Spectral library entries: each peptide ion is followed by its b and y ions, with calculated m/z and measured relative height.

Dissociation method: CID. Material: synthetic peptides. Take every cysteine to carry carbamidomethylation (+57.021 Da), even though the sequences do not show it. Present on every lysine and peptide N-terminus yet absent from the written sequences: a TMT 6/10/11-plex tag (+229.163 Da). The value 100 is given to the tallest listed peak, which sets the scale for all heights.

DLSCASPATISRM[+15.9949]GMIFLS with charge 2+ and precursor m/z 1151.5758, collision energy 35
[
1) m/z 1099.0544: 100 = b18++
2) m/z 1042.5125: 53 = b17++
3) m/z 912.4362: 33 = b15++
4) m/z 968.9783: 33 = b16++
5) m/z 863.4130: 20 = b6
6) m/z 345.1971: 13 = b1
7) m/z 705.3439: 13 = b4
8) m/z 776.3810: 13 = b5
9) m/z 1057.5168: 13 = y9
10) m/z 1132.5505: 13 = b9
11) m/z 1245.6346: 13 = b10
12) m/z 1439.7385: 13 = y13
13) m/z 545.3132: 7 = b3
14) m/z 970.4849: 7 = y8
15) m/z 1031.5029: 7 = b8
16) m/z 1271.6487: 7 = y11
17) m/z 1332.6666: 7 = b11
]

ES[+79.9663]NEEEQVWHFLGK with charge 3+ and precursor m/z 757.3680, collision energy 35
[
1) m/z 693.4497: 100 = y4
2) m/z 546.3813: 68 = y3
3) m/z 433.2972: 45 = y2
4) m/z 376.2757: 42 = y1
5) m/z 830.5086: 40 = y5
6) m/z 789.3272: 38 = b10++
7) m/z 622.3611: 36 = y8++
8) m/z 686.8824: 26 = y9++
9) m/z 919.4034: 25 = b12++
10) m/z 862.8614: 22 = b11++
11) m/z 1254.5089: 19 = b8
12) m/z 898.3393: 17 = b5
13) m/z 415.7579: 16 = y5++
14) m/z 1016.5879: 16 = y6
15) m/z 508.7976: 14 = y6++
16) m/z 872.9464: 13 = y12++
17) m/z 815.9250: 12 = y11++
18) m/z 640.2541: 11 = b3
19) m/z 1155.4404: 11 = b7
20) m/z 1027.3818: 10 = b6
21) m/z 1440.5881: 10 = b9
22) m/z 769.2967: 9 = b4
23) m/z 359.2128: 7 = b1
24) m/z 526.2112: 6 = b2
25) m/z 558.3318: 6 = y7++
26) m/z 947.9141: 6 = b13++
27) m/z 956.4456: 4 = y13++
28) m/z 1115.6564: 4 = y7
29) m/z 1243.7148: 1 = y8
]

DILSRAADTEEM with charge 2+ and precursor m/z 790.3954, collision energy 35
[
1) m/z 536.3034: 100 = b8++
2) m/z 715.8699: 55 = b11++
3) m/z 651.3486: 33 = b10++
4) m/z 345.1971: 13 = b1
5) m/z 1235.5936: 12 = y11
6) m/z 571.3653: 7 = b3
7) m/z 1009.4255: 7 = y9
8) m/z 1122.5095: 6 = y10
9) m/z 458.2812: 5 = b2
10) m/z 478.7899: 5 = b7++
11) m/z 586.8273: 5 = b9++
12) m/z 1071.5996: 5 = b8
13) m/z 408.1435: 4 = y3
14) m/z 658.3973: 3 = b4
15) m/z 1301.6898: 3 = b10
16) m/z 443.2714: 2 = b6++
17) m/z 814.4984: 2 = b5
18) m/z 922.3935: 2 = y8
19) m/z 956.5726: 2 = b7
20) m/z 766.2924: 1 = y7
21) m/z 885.5355: 1 = b6
22) m/z 1172.6472: 1 = b9
]

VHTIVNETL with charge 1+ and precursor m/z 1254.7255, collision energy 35
[
1) m/z 1022.5832: 100 = b7
2) m/z 779.4977: 72 = b5
3) m/z 680.4293: 55 = b4
4) m/z 893.5406: 44 = b6
5) m/z 1123.6309: 34 = b8
6) m/z 926.4942: 33 = y8
7) m/z 567.3452: 30 = b3
8) m/z 466.2975: 17 = b2
]